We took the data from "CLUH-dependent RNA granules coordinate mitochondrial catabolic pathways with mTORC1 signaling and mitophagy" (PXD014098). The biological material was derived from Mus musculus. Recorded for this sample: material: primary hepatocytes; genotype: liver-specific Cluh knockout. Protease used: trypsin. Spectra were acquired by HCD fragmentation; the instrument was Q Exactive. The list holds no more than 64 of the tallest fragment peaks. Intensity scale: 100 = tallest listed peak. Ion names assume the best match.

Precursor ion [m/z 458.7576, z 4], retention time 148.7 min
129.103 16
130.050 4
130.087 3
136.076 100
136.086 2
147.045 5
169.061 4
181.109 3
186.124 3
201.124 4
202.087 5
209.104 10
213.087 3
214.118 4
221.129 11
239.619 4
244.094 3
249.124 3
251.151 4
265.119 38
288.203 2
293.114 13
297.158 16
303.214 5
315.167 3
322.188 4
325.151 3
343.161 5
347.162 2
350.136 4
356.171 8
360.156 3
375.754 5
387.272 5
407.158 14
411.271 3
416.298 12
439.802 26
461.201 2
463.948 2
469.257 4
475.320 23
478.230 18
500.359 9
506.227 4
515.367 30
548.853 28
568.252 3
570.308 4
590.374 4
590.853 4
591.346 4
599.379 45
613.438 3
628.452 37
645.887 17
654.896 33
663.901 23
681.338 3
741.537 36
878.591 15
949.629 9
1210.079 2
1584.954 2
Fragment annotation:
| m/z | ion |
|---|---|
| 129.103 | y1-H2O+ |
| 130.087 | y1-NH3+ |
| 136.076 | Y immonium |
| 181.109 | int(AH-CO) |
| 209.104 | int(AH) |
| 214.118 | int(GGV) |
| 221.129 | int(TF-CO) |
| 244.094 | int(EGG) |
| 249.124 | int(TF) |
| 251.151 | int(HL) |
| 265.119 | a2+ |
| 293.114 | b2+ |
| 303.214 | y2+ |
| 322.188 | int(AHL) |
| 343.161 | int(EGGV) |
| 350.136 | b3+ |
| 356.171 | int(FAH) |
| 407.158 | b4+ |
| 416.298 | y3+ |
| 439.802 | y7++ |
| 469.257 | int(FAHL) |
| 475.320 | y8++ |
| 478.230 | a5+ |
| 506.227 | b5+ |
| 515.367 | y4+ |
| 548.853 | y9++ |
| 590.374 | y10-H2O++ |
| 599.379 | y10++ |
| 628.452 | y5+ |
| 654.896 | y11-H2O++ |
| 663.901 | y11++ |
| 741.537 | y6+ |
| 878.591 | y7+ |
| 949.629 | y8+ |
First choice: YEGGVETFAHLIVLRK, 99%
Theoretical neutral mass: 1830.9992 Da; Error: +1.1 ppm; Intensity explained: 82%; Backbone bonds with an ion: 13 of 15; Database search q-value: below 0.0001; Organism: Mus musculus